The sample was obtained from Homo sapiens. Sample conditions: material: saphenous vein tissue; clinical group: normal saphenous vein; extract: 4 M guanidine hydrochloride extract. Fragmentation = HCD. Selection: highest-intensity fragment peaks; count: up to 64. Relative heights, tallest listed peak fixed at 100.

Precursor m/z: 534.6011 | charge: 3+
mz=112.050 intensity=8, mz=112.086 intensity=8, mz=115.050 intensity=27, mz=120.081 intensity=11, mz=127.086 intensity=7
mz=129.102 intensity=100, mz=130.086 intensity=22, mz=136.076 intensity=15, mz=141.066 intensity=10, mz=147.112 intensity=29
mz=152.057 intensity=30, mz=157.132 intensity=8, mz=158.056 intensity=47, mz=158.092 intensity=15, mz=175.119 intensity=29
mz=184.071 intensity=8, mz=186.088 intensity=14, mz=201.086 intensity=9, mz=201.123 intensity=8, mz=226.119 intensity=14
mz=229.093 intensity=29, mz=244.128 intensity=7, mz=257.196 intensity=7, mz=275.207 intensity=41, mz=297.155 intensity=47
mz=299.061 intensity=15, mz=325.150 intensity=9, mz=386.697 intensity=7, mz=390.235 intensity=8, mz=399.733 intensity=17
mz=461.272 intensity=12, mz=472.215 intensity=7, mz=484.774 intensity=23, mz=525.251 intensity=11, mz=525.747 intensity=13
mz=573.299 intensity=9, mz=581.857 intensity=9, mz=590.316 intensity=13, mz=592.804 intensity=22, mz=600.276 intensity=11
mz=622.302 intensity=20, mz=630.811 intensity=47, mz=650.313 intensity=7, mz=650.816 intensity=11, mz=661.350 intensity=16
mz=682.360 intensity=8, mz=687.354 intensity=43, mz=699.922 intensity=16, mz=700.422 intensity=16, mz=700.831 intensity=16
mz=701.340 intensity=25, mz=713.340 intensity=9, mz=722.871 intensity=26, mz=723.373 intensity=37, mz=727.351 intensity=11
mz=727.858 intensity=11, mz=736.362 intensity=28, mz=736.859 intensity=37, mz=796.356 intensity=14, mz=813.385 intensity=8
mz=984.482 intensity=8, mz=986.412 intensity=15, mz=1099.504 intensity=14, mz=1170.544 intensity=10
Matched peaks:
- 112.086: immonium R-NH3
- 129.102: y1-H2O
- 130.086: y1-NH3
- 147.112: y1
- 158.056: b1
- 229.093: b2
- 257.196: y2-H2O
- 275.207: y2
- 325.150: b3-NH3
- 386.697: y7-NH3++
- 390.235: y3
- 461.272: y4
- 472.215: DRAE internal
- 573.299: y10++
- 590.316: y5
- 622.302: y11-NH3++
- 630.811: y11++
- 661.350: y6
- 687.354: y12++
- 722.871: y13++
- 723.373: y13++ isotope
- 796.356: b7-NH3
- 813.385: b7
Top candidate: [Carbamyl]-NALDRAEQAEADKK
Match confidence: 50%
Competing matches: [Carbamyl]-NAIDRAEQAEADKK - 50%
Measured neutral mass: 1600.781 Da